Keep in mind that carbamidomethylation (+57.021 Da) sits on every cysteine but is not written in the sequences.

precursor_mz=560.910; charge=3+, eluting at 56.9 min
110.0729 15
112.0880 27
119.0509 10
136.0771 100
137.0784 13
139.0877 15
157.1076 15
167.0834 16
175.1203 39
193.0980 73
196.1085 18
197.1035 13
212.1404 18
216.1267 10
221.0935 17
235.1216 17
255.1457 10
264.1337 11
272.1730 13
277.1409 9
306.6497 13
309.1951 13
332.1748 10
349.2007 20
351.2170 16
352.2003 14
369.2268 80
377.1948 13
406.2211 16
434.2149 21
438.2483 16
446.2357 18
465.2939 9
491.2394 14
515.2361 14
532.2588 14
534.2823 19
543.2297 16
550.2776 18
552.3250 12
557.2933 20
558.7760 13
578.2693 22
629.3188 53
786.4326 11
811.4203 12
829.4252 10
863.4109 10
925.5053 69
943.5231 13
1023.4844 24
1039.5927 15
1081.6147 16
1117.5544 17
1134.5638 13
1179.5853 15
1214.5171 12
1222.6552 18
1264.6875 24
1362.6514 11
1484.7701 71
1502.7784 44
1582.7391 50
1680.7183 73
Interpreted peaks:
- imm(H), 110.0729
- imm(R-NH3), 112.0880
- imm(Y), 136.0771
- imm(Y) isotope, 137.0784
- y1-H2O, 157.1076
- y1, 175.1203
- b2-NH3, 197.1035
- y2-NH3, 255.1457
- y2, 272.1730
- internal PPH, 332.1748
- a3, 349.2007
- y3-H2O, 351.2170
- y3-NH3, 352.2003
- y3, 369.2268
- b3, 377.1948
- a4, 406.2211
- b4, 434.2149
- y4-H3PO4, 438.2483
- b5, 491.2394
- y8-H3PO4, 925.5053
- y8, 1023.4844
- b11-H3PO4, 1214.5171
- precursor, 1680.7183
Candidate sequences:
#1 RGYGGS[Phospho]PPHRS[Phospho]PPR [confident]
Mods: phosphorylation on S6 and phosphorylation on S11 | Theoretical neutral mass: 1679.7083 Da | Intensity explained: 44% | Bonds covered: 7 of 13 | Order taken from the database: R1-Y3, P7-S11

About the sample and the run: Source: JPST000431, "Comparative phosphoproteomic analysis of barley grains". The study asks how abscisic acid signalling through protein phosphorylation changes during after-ripening, when barley seed dormancy is lost. Phosphoproteomes of embryos from barley grains were compared. Sample conditions: organism: Hordeum vulgare; material: seed embryo; extract: phosphopeptide enrichment (HAMMOC). Peptides were produced with trypsin as the protease. Note that the instrument was TripleTOF 5600.